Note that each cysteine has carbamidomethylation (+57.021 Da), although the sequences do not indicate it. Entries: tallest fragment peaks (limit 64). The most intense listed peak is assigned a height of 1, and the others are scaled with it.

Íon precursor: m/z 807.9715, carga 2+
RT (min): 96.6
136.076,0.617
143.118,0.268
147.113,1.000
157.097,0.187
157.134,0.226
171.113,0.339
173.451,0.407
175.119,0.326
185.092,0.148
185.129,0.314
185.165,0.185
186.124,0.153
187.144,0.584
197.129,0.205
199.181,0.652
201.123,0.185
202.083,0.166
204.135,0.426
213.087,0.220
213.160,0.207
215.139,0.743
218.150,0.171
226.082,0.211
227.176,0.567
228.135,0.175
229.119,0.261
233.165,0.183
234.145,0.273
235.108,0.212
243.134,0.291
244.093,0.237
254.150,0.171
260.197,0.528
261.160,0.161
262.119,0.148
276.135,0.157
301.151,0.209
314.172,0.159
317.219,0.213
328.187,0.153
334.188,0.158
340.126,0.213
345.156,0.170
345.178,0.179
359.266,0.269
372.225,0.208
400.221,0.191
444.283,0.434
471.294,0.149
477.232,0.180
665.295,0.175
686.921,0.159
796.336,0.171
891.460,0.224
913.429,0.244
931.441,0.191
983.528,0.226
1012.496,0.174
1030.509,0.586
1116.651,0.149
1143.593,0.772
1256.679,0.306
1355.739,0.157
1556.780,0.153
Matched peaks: 147.113 = y1; 260.197 = y2; 359.266 = y3; 1116.651 = y10; 186.124 = b2; 301.151 = b3; 400.221 = b4; 931.441 = b9; 1030.509 = b10; 1143.593 = b11; 1256.679 = b12; 1355.739 = b13; 913.429 = b9-H2O; 1012.496 = b10-H2O; 372.225 = a4; 314.172 = internal-DVV; 328.187 = internal-VVE
Shortlist: {"KGDVVETDSVLIVLK": 0.99}
Chemical formula: C72H127N17O24; Theoretical neutral mass: 1613.9240 Da; Precursor mass error: +2.8 ppm; Intensity explained: 30%; Bond coverage: 10 of 14; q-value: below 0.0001; Species: Fusobacterium nucleatum; Measured neutral mass: 1613.928 Da; Residues the ladder does not order: K1-G2, E6-S9

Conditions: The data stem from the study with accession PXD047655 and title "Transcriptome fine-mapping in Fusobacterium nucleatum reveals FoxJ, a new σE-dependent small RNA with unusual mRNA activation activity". The sample derives from Fusobacterium nucleatum subsp. nucleatum ATCC 23726. Sample details: strain: ATCC 23726; material: cells; genome: NZ_CP028109.1. enzyme=trypsin. Acquisition details: instrument Orbitrap Fusion, fragmentation HCD.